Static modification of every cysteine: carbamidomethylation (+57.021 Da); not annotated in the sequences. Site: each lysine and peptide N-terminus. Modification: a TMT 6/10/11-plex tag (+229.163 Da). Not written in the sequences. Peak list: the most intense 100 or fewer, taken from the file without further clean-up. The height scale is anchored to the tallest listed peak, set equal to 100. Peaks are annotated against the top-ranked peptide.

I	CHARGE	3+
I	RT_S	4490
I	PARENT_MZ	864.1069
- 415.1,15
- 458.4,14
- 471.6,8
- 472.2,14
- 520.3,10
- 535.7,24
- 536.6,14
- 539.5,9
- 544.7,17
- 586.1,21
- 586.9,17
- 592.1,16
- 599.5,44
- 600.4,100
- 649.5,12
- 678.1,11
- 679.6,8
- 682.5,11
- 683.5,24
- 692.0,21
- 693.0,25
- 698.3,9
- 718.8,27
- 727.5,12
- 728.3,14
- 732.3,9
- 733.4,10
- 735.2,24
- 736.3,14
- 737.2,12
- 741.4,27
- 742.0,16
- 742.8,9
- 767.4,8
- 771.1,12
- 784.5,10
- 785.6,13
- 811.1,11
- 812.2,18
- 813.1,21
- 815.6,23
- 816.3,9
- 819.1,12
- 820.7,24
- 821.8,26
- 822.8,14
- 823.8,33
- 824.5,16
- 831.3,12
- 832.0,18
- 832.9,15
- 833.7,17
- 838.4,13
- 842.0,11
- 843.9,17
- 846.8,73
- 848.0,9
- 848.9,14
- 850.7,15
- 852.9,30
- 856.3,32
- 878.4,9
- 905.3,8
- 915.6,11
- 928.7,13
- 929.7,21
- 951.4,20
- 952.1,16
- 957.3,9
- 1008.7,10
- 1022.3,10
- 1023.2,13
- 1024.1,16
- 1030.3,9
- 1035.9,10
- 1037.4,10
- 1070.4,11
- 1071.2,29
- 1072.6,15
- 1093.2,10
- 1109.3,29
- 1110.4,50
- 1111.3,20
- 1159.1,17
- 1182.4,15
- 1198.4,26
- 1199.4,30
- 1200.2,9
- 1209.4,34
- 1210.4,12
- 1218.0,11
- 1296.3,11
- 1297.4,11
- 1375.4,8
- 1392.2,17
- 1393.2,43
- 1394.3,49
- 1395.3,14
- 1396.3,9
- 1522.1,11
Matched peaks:
678.1: y6
735.2: y7
951.4: y9
1022.3: y10
1109.3: y11
415.1: b5++
471.6: b6++
1070.4: b7
535.7: b7++
1198.4: b8
599.5: b8++
741.4: b11++
1035.9: b18++
1199.4: b21-H2O++
736.3: y7 iso1
Assignment: REEGQLQQPSVSASEGTGLMTR
How sure: 98%
Calculated mass: 2589.3020 Da | Precursor error: -1.2 ppm | Explained intensity: 17% | Source protein: HECT-type E3 ubiquitin transferase (Herc1, E9PZP8) | Residues: 1467-1488 | Precursor neutral mass: 2589.299 Da | Residues whose order the peaks leave open: R1-Q5, P9-V11, S14-E15, T17-G18, L19-R22

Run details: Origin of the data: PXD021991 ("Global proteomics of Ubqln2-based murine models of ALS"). The study's record names Homo sapiens and Mus musculus. Conditions of this sample: material: hippocampus; tmt channels: Ubqln2 knockout and wild type littermates mixed; method: TMT10-plex SPS-MS3, Orbitrap Fusion; fraction: 7. Digestion protease: trypsin. Ion dissociation was performed by CID. MS2 resolution: low (0.5 m/z tolerance).